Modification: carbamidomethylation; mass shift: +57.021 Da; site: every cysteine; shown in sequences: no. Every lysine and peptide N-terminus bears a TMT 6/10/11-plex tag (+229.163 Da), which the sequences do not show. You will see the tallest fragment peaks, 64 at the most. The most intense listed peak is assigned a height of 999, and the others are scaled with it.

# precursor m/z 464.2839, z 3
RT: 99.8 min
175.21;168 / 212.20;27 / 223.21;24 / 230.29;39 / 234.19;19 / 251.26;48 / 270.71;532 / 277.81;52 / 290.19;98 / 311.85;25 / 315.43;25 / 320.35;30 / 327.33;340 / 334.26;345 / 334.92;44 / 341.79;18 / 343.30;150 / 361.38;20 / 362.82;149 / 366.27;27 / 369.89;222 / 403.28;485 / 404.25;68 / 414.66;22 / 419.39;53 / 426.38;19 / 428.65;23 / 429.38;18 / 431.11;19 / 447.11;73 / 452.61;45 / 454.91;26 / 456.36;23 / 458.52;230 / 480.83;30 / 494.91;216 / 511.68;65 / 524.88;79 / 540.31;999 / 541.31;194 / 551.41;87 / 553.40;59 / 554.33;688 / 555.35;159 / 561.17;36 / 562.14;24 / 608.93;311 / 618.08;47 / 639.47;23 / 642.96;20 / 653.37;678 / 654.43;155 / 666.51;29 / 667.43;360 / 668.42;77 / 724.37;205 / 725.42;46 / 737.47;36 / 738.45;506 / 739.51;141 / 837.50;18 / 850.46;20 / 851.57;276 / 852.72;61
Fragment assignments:
175.21,y1
290.19,y2
403.28,y3
540.31,y4
270.71,y4²⁺
653.37,y5
327.33,y5²⁺
724.37,y6
362.82,y6²⁺
837.50,y7
419.39,y7²⁺
524.88,y9²⁺
343.30,b1
554.33,b3
667.43,b4
334.26,b4²⁺
738.45,b5
369.89,b5²⁺
851.57,b6
494.91,b7²⁺
551.41,b8²⁺
608.93,b9²⁺
639.47,a4
458.52,prec-H2O³⁺
404.25,y3+i
541.31,y4+i
555.35,b3+i
654.43,y5+i
668.42,b4+i
725.42,y6+i
739.51,b5+i
852.72,b6+i
Putative peptide: IPNLAIHLDR [0.99]
Elemental formula: C60[13C]4H108N17[15N]O16 | Cleavages seen: 8 of 9 | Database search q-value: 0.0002 | Measured neutral mass: 1389.830 Da | Residues the ladder does not order: P2-N3

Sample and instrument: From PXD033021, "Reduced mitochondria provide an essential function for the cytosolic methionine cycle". The sample under study is from Paratrimastix pyriformis. Sample conditions: material: cells; tmt channels: differential centrifugation subcellular fractions (LOPIT). Protein cleavage by trypsin. Acquisition details: instrument Orbitrap Fusion, fragmentation CID. Expect fragment mass errors of up to 0.5 m/z.